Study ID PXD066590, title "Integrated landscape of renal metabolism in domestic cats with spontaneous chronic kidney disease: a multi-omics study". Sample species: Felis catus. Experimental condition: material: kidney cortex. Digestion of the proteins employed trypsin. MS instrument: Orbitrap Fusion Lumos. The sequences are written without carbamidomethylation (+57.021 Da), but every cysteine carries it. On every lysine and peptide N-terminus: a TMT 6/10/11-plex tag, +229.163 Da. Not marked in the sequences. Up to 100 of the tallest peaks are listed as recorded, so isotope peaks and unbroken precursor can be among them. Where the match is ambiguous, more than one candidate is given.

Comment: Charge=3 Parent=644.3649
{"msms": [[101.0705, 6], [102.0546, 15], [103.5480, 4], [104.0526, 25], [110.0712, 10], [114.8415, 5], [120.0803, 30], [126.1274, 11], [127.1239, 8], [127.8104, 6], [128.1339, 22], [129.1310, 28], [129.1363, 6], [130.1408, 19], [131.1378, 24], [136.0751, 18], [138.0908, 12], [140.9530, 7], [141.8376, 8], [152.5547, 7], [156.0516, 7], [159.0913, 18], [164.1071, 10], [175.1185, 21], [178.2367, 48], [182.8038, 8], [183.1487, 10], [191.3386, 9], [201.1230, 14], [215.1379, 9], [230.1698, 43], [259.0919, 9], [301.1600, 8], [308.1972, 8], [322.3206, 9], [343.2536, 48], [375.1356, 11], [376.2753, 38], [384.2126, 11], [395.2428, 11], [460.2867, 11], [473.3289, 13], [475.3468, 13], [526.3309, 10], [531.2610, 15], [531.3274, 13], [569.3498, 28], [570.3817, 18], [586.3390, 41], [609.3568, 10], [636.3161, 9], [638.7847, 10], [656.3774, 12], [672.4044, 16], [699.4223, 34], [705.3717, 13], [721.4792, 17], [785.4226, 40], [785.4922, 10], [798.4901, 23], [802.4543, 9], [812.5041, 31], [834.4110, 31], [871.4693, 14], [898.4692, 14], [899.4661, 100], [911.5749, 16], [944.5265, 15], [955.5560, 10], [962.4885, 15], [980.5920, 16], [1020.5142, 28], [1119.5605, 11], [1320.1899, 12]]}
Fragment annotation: 175.1185: y1, 460.2867: y4, 705.3717: y6, 834.4110: y7, 1020.5142: y9, 343.2536: b1, 586.3390: b3, 699.4223: b4, 812.5041: b5, 911.5749: b6, 980.5920: b7-H2O, 375.1356: internal-ENM, 101.0705: imm. Q, 102.0546: imm. E, 104.0526: imm. M, 230.1698: intact tag, 126.1274: reporter ion, 127.1239: reporter ion, 128.1339: reporter ion, 129.1310: reporter ion, 129.1363: reporter ion, 130.1408: reporter ion, 131.1378: reporter ion
Peptide matches:
- LQDILVSVENMVVSR (prob. 99%)
Elemental formula: C81[13C]4H148N21[15N]O26S | Monoisotopic mass: 1930.0760 Da | Intensity explained: 39% | Bond coverage: 9 of 14 | Taxon: Felis catus | Precursor neutral mass: 1930.073 Da